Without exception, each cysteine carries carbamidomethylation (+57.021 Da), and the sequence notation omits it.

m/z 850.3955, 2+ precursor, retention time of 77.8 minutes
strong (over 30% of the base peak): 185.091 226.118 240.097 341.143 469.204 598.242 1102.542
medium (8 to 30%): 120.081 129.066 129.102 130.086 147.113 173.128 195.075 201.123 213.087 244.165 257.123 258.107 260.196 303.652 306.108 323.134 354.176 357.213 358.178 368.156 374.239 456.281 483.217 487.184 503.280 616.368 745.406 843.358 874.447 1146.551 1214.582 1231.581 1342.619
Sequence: DPQQEPMEEIENLK
Estimated confidence: 0.99
Modified residues: none; Molecular formula: C71H114N18O28S; Mass error: -0.4 ppm; Explained intensity: 78%; Protein match: Pericentriolar material 1 protein (PCM1, Q15154); Species: Homo sapiens; Order taken from the database: D1-P2, P6-M7
Explained peaks: 1102.542 [y9], 598.242 [b5], 185.091 [a2], 226.118 [int(PQ)], 469.204 [b4], 341.143 [b3], 240.097 [int(QE-H2O)], 503.280 [y4], 323.134 [b3-H2O], 487.184 [int(EPME)], 1231.581 [y10], 147.113 [y1], 213.087 [b2], 374.239 [y3], 616.368 [y5], 354.176 [int(PQQ)], 260.196 [y2], 745.406 [y6], 257.123 [int(QQ)], 129.102 [y1-H2O], 258.107 [int(QE)], 874.447 [y7], 1342.619 [y11-NH3], 195.075 [b2-H2O], 483.217 [int(PQQE)], 357.213 [y3-NH3], 130.086 [y1-NH3]

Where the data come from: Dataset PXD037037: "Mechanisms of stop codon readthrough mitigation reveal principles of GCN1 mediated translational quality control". The study covers Caenorhabditis elegans and Homo sapiens. The proteins were cleaved with trypsin. MS2 spectra: HCD, acquired on Q Exactive HF.